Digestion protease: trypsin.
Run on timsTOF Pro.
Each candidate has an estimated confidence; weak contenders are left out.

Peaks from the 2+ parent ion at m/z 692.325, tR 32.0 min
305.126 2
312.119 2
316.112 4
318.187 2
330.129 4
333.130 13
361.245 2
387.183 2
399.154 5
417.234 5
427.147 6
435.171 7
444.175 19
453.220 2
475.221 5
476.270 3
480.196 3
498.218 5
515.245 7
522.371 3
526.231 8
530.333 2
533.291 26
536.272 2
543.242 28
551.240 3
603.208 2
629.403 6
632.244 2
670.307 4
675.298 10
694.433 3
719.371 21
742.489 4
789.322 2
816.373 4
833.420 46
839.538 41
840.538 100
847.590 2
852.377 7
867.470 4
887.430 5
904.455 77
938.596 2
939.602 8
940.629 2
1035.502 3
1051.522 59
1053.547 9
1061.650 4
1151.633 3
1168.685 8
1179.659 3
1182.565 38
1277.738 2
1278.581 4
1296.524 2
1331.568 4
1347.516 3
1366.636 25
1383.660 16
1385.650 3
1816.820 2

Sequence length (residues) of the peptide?
Length: 12 residues.

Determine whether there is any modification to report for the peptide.
No modifications to list.

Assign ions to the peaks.
a3+ (305.126) | y3+ (361.245) | y4+ (476.270) | b4+ (480.196) | y5+ (533.291) | y6+ (719.371) | y7+ (833.420) | y8-NH3+ (887.430) | y8+ (904.455) | y9+ (1051.522) | y10+ (1182.565) | y11-H2O+ (1278.581)

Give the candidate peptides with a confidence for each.
SNMFANWGDITK - confident
Likely also present: DVDNVPIVLVGNK, 2+, precursor 691.39. Ions: b3+ (330.129) | b4+ (444.175) | y5+ (530.333) | b5+ (543.242) | y6+ (629.403) | y8+ (839.538)